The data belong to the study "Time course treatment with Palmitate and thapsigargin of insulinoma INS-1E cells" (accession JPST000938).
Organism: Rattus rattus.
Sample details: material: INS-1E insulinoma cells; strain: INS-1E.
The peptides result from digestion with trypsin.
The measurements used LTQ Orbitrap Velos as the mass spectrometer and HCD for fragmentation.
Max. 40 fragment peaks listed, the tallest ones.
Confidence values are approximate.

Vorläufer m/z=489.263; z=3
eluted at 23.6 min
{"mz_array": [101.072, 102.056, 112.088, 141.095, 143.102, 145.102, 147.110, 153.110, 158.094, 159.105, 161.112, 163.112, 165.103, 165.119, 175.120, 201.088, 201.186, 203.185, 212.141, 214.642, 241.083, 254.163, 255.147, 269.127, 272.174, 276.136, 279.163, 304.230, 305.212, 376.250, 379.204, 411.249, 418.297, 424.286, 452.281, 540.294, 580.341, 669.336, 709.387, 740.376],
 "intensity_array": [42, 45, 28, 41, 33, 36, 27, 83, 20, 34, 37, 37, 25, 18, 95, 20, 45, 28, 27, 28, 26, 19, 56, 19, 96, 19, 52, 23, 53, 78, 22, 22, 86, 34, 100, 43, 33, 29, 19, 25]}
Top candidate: [+304.2054]-FQEAEERPR
Certainty: very high, 99%
Modifications: an iTRAQ 8-plex tag on the N-terminus
Formula: C56[13C]7H100N19[15N]O20
Theoretical neutral mass: 1464.7628 Da
Explained intensity: 55%
From protein: Heat shock protein 105 kDa (Hsph1, Q66HA8)
Position in protein: 707-715
Labelled peaks: imm. Q (101.072); imm. E (102.056); imm. R-NH3 (112.088); y1-NH3 (158.094); y1 (175.120); internal EA (201.088); y3++ (214.642); y2-H2O (254.163); y2-NH3 (255.147); y2 (272.174); y4++ (279.163); tag ion (305.212); y6++ (379.204); y3-NH3 (411.249); a1 (424.286); b1 (452.281); y4-NH3 (540.294); b2 (580.341); y5-NH3 (669.336); b3 (709.387); y6-NH3 (740.376)